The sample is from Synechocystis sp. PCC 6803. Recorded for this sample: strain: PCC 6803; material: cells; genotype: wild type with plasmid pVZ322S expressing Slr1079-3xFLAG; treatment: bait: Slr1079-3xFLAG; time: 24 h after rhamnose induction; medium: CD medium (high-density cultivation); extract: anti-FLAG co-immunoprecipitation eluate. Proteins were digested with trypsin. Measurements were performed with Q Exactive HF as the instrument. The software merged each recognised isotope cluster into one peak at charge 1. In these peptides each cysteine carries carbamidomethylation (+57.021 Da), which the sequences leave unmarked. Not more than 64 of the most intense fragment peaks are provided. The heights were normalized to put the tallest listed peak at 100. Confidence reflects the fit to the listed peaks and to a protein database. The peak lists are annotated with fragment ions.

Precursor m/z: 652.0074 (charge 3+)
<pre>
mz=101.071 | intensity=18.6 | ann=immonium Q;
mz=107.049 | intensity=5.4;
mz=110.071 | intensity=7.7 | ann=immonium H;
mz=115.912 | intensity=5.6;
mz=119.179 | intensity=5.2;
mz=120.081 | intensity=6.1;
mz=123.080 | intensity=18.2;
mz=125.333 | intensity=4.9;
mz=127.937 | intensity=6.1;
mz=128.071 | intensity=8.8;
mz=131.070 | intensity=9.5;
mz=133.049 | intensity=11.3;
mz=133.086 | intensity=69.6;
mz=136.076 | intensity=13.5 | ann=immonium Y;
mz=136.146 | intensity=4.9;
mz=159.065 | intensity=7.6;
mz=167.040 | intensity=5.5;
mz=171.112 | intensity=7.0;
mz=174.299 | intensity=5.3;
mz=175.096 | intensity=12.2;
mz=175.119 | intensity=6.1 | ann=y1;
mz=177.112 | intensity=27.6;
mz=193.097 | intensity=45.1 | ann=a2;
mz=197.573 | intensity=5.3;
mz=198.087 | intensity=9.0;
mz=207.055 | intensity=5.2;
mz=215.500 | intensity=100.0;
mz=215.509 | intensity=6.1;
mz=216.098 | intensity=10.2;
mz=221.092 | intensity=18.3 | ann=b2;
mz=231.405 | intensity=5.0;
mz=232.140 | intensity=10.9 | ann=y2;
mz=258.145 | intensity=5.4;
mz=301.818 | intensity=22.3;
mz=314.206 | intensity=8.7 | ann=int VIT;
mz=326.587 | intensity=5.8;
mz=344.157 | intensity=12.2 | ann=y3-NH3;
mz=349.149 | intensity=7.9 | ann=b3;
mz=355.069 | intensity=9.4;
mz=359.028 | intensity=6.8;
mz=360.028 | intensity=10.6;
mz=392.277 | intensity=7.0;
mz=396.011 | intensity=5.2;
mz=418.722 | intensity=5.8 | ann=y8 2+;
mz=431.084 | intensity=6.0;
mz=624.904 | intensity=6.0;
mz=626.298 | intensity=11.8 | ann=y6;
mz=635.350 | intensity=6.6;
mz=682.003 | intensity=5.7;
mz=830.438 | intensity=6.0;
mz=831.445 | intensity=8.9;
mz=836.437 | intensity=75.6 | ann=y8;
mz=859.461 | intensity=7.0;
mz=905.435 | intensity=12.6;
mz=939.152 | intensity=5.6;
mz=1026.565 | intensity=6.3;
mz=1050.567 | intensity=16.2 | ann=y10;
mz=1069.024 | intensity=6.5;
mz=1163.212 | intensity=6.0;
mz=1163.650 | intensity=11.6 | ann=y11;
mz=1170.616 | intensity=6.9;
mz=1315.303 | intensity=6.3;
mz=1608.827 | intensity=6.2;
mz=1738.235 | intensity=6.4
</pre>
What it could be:
1) GYQSQQVITLPIAHGEGR, 0.90
Mods: none
Elemental formula: C85H136N26O27
Monoisotopic mass: 1953.0068 Da
Mass error: -3.3 ppm
Share of listed intensity explained: 33%
Species: Synechocystis sp.
Measured neutral mass: 1953.000 Da
Order not shown by the fragments: G1-Y2, S4-V7, T9-L10, P11-I12, A13-E16